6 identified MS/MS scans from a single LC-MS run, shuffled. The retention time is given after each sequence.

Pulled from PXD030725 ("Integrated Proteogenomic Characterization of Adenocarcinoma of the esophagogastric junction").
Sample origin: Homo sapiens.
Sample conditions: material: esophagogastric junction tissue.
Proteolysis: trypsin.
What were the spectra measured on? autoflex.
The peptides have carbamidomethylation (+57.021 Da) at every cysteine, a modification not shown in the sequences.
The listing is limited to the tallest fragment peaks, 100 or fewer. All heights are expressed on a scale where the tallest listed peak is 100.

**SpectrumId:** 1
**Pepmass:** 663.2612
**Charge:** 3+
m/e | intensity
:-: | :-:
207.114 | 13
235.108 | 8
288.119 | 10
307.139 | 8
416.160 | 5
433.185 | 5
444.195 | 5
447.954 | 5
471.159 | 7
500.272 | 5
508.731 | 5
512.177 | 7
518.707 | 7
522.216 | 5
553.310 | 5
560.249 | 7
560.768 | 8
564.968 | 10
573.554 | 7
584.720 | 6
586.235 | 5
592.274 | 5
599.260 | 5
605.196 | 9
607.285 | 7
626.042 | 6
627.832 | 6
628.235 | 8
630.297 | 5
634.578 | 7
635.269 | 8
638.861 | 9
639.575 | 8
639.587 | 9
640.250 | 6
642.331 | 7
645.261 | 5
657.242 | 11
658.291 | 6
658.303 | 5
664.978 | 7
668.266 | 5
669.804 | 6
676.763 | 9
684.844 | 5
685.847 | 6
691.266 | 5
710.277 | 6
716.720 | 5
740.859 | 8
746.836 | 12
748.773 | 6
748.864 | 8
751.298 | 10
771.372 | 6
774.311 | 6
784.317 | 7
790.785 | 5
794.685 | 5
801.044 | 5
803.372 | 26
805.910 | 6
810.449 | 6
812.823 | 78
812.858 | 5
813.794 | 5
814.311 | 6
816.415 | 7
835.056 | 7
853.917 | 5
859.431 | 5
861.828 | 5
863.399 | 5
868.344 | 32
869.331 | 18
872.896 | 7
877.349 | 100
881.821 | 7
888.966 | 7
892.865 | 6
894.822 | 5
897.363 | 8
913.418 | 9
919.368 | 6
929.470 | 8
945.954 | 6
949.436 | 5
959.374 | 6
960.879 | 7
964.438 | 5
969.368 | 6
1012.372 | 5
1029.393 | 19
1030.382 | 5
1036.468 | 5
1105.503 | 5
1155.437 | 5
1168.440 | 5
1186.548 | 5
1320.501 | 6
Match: AYEGQSWHDYCFHCK
ID confidence: 99%
Ion assignments: a2 207.114; b2 235.108; y2 307.139; y3 444.195; int. CFHC 605.196; y14^3 639.587; y9-NH3^2 668.266; y9^2 676.763; y5 751.298; y11^2 784.317; y12^2 812.823; y13-H2O^2 868.344; y13^2 877.349; y7-NH3 1012.372; y7 1029.393
Retention time: 26.8 min

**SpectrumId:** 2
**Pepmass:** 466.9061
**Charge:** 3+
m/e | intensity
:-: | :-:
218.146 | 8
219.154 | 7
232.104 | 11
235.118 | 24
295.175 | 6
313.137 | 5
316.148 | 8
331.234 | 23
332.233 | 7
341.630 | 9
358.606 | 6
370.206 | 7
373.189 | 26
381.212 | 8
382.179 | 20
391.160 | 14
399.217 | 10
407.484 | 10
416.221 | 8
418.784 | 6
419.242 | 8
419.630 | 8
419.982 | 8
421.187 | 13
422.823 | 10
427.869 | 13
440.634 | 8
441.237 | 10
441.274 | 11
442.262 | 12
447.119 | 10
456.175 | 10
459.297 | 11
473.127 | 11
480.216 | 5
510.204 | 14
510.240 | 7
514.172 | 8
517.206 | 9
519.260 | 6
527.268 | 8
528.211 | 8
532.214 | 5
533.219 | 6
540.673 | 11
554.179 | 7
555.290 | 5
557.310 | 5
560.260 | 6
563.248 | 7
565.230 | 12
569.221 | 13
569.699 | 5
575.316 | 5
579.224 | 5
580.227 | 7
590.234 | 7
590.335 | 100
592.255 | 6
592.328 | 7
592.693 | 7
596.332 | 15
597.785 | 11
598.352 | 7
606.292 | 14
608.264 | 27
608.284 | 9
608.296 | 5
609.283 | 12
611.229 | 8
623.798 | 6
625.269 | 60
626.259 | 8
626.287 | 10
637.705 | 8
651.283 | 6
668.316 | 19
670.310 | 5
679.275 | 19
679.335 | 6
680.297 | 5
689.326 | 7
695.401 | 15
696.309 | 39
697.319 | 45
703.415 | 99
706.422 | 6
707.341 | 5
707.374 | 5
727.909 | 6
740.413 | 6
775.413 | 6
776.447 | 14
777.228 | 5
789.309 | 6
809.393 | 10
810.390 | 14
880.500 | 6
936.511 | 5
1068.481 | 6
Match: PHFQDALMQLAK
ID confidence: 99%
Ion assignments: y2 218.146; b2 235.118; b5^2 313.137; y3 331.234; int. LMQ 373.189; int. FQD 391.160; y4-NH3 442.262; y4 459.297; b4 510.240; y5 590.335; b5 625.269; a6 668.316; b6-NH3 679.275; b6 696.309; y6 703.415; b7 809.393; b9 1068.481
Retention time: 52.1 min

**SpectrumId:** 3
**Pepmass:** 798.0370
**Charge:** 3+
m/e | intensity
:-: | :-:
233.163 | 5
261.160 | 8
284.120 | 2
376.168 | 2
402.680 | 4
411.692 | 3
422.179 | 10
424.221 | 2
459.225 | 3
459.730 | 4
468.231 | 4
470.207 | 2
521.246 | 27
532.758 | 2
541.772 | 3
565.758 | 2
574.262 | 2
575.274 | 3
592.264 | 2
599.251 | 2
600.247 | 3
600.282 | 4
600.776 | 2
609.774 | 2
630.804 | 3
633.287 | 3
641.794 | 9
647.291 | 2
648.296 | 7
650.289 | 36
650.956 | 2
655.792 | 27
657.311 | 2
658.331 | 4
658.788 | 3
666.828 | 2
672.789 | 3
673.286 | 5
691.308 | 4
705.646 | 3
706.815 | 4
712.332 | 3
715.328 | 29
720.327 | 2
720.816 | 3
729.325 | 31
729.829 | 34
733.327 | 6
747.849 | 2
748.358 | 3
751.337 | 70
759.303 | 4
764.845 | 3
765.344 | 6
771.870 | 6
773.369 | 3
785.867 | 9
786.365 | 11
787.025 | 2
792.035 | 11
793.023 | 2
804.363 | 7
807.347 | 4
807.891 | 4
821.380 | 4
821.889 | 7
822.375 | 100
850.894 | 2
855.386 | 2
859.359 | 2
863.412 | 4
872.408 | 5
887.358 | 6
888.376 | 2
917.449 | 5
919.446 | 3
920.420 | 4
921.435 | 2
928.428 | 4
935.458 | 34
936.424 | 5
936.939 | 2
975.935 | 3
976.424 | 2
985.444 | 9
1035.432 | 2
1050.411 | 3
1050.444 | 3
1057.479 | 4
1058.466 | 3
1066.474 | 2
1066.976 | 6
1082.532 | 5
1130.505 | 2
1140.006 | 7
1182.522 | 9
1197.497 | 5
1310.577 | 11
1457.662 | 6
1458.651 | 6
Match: IFYPHN[Deamidated]FFDQFLATEVCSR
ID confidence: 98%
Ion assignments: a2 233.163; b2 261.160; y6^2 376.168; y7-H2O^2 402.680; y7^2 411.692; y3 422.179; b3 424.221; y8-H2O^2 459.225; y8^2 468.231; y4 521.246; y9-H2O^2 532.758; y9^2 541.772; y5 650.289; b10^2 655.792; b5 658.331; b11-H2O^2 720.327; b11-NH3^2 720.816; b11^2 729.325; b11^2 isotope 729.829; y6-H2O 733.327; y6 751.337; int. PHN[Deamidated]FFD 759.303; b12^2 785.867; b12^2 isotope 786.365; prec-H2O^3 792.035; y7-H2O 804.363; b13^2 821.380; y7 822.375; y8-H2O 917.449; b7 920.420; y8 935.458; b15^2 936.424; y16-H2O^2 975.935; y16-NH3^2 976.424; b17-NH3^2 1057.479; y17^2 1066.474; y9 1082.532; y18^2 1140.006; b9 1182.522; b10 1310.577; b11 1457.662
Retention time: 82.8 min

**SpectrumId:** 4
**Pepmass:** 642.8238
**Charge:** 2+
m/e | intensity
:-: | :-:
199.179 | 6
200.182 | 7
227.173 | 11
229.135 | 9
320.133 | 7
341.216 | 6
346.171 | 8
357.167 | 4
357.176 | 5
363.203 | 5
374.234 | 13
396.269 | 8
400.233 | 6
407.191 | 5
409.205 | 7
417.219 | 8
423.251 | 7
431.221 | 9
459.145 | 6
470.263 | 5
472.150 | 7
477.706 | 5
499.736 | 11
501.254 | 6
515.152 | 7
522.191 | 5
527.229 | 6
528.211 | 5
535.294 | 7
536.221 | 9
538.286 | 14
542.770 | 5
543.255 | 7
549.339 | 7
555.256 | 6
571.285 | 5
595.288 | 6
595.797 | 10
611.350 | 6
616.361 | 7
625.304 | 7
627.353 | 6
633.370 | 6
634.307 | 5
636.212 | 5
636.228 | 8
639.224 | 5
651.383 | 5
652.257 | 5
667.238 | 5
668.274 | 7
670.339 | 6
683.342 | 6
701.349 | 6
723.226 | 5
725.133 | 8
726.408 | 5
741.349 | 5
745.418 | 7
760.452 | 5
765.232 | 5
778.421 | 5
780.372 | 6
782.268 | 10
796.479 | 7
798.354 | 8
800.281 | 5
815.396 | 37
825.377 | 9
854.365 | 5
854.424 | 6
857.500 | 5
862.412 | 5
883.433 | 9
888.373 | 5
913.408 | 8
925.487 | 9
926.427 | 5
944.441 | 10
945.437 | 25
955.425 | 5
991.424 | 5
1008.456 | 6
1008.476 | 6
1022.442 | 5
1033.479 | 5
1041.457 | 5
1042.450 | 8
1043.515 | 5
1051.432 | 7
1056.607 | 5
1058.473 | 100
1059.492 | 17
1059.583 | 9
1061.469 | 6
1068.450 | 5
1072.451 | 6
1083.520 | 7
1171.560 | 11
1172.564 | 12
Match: IINENYDYLK
ID confidence: 99%
Ion assignments: a2 199.179; b2 227.173; b3 341.216; int. INE 357.176; b4 470.263; y4 538.286; prec-NH3^2 634.307; y5-H2O 683.342; y5 701.349; y6-NH3 798.354; y6 815.396; y7-H2O 926.427; y7 944.441; y8-NH3 1041.457; y8 1058.473; y9 1171.560; y9 isotope 1172.564
Retention time: 37.4 min

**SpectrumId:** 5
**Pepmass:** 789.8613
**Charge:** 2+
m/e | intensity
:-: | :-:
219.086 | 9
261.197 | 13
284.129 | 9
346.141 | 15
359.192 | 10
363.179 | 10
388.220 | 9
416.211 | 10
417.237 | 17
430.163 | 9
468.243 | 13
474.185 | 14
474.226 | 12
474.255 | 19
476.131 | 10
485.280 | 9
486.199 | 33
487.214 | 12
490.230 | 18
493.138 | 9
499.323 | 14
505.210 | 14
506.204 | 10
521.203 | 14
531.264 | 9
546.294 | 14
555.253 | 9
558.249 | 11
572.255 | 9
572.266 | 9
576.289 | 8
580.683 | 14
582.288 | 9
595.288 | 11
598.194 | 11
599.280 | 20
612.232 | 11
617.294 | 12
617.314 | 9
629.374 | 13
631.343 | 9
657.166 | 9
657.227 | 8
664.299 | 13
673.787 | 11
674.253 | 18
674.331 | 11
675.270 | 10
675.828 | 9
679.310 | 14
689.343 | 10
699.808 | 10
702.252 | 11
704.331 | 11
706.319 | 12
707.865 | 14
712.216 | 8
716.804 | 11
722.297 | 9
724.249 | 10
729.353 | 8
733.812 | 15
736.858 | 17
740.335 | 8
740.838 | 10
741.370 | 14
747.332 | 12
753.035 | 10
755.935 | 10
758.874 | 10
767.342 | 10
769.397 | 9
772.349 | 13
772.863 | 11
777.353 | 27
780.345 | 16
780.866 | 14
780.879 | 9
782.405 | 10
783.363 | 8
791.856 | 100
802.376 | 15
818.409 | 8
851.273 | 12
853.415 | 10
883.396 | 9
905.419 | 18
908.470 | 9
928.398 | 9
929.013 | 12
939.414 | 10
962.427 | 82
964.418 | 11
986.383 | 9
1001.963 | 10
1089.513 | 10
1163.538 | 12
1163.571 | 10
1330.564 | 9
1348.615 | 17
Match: VMDASIGQACEAQAK
ID confidence: 99%
Ion assignments: b3 346.141; b5-H2O 486.199; y5 546.294; b6-H2O 599.280; b6 617.294; y6 706.319; y14^2 740.335; y14^2 isotope 740.838; y7 777.353; prec-H2O^2 780.866; b8 802.376; y8 905.419; y9 962.427; y13 1348.615
Retention time: 23.0 min

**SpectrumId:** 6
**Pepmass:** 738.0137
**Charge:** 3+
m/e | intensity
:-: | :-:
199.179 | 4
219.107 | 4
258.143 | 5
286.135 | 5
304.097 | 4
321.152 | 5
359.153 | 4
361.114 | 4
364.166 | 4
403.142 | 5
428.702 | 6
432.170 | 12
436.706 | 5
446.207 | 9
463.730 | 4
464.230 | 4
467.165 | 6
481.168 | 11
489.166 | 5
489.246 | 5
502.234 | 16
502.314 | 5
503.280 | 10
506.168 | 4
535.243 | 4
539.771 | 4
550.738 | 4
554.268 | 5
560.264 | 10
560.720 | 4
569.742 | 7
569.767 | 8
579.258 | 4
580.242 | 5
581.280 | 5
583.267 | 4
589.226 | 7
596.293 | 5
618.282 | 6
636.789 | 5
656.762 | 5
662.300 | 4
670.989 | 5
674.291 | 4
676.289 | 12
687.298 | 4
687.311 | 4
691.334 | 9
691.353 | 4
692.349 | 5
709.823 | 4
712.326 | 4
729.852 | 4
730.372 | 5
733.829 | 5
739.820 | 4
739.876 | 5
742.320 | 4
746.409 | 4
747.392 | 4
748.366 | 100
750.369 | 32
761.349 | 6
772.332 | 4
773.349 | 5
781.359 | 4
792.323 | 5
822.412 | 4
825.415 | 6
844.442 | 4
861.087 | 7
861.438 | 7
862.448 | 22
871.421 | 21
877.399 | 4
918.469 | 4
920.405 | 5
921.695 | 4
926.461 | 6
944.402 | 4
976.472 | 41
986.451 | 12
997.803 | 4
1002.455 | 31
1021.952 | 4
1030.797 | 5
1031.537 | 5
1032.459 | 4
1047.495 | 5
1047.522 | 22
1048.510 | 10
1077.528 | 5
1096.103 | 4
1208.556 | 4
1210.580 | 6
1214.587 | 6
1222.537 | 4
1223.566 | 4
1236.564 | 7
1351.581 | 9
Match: TSDQKPDVMYADIGGMDIQK
ID confidence: 99%
Ion assignments: y2-NH3 258.143; int. GMD 304.097; b4 432.170; y4 503.280; b5 560.264; b10^2 583.267; y12-H2O^2 662.300; b12^2 676.289; y6 691.353; y13-NH3^2 712.326; y7 748.366; b14^2 761.349; b7 772.332; b15-NH3^2 781.359; y8 861.438; b8 871.421; y9 976.472; b9 1002.455; y19-NH3^2 1047.495; y10 1047.522; a11 1208.556; y11 1210.580; b11 1236.564; b12 1351.581
Retention time: 48.6 min